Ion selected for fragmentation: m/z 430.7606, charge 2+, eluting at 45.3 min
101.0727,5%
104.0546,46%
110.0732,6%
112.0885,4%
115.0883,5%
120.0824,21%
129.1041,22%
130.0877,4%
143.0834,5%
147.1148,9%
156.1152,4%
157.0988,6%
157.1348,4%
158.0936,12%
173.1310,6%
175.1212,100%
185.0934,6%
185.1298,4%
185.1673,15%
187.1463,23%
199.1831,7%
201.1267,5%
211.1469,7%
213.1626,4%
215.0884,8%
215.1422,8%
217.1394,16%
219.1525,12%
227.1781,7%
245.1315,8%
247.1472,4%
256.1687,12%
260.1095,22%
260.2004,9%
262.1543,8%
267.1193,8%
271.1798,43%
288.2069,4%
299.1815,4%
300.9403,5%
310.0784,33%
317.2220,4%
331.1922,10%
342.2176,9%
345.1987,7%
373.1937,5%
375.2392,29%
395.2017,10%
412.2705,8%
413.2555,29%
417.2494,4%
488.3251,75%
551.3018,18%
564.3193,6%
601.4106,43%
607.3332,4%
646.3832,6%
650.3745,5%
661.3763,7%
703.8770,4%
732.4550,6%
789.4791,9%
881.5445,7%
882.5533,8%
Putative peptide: AGMILISR
Confidence: confident
Modifications: none | Chemical formula: C37H69N11O10S | Calculated monoisotopic mass: 859.4950 Da | Bonds covered: 7 of 7 | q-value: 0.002 | Termini: one end was not made by the enzyme | Residues the ladder does not order: none
Peaks accounted for:
a2 101.07
M immonium 104.05
R-NH3 immonium 112.09
y1-NH3 158.09
IS-CO internal 173.13
y1 175.12
IL-CO internal 199.18
IS internal 201.13
IL internal 227.18
b3 260.11
y2 262.15
a4 345.20
b4 373.19
y3 375.24
y4 488.33
y5 601.41
y6 732.46
y7 789.48

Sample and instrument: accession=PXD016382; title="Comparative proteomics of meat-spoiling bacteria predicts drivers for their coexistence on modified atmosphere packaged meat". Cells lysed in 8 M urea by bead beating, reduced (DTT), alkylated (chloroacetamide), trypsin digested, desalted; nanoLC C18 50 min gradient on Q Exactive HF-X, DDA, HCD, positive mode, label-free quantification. Experimental condition: material: bacterial cells; medium: meat simulation medium; time: exponential growth phase. Proteins were cut into peptides with trypsin. The peptide ions were fragmented by HCD; the mass spectrometer was Q Exactive HF-X.